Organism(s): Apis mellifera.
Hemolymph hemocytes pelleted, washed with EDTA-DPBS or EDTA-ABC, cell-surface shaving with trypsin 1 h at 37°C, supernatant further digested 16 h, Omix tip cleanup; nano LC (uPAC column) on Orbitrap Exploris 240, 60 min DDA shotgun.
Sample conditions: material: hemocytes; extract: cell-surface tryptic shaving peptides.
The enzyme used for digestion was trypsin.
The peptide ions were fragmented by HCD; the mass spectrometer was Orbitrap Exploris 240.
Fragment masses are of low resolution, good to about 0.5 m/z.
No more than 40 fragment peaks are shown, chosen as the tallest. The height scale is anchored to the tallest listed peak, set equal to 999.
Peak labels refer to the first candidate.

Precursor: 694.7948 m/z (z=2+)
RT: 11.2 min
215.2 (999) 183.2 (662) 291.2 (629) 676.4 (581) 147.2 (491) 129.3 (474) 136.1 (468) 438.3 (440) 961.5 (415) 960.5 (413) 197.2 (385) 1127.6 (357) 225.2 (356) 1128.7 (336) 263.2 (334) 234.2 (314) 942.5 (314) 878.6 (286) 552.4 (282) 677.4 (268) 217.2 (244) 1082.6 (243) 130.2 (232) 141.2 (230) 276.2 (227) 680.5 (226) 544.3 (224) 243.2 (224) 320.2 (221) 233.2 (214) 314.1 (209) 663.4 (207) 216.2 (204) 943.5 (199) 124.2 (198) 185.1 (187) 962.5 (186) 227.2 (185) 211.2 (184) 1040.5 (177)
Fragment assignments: [(147.2, "y1"), (234.2, "y2"), (291.2, "y3"), (438.3, "y4"), (552.4, "y5"), (680.5, "y6"), (942.5, "y8"), (243.2, "b2"), (217.2, "y2-17"), (663.4, "y6-17"), (225.2, "b2-18"), (544.3, "b5-18"), (215.2, "a2"), (943.5, "y8 13C")]
Peptide call: ELGM(ox)DM(ox)QNFGSK (0.99)
Mods: oxidation on M4 and oxidation on M6
Mass error: +0.2 ppm
Explained intensity: 40%
Backbone bonds with an ion: 8 of 11
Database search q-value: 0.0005
Measured neutral mass: 1387.575 Da
Order not fixed by the main ion series: E1-L2, G3-M4, D5-M6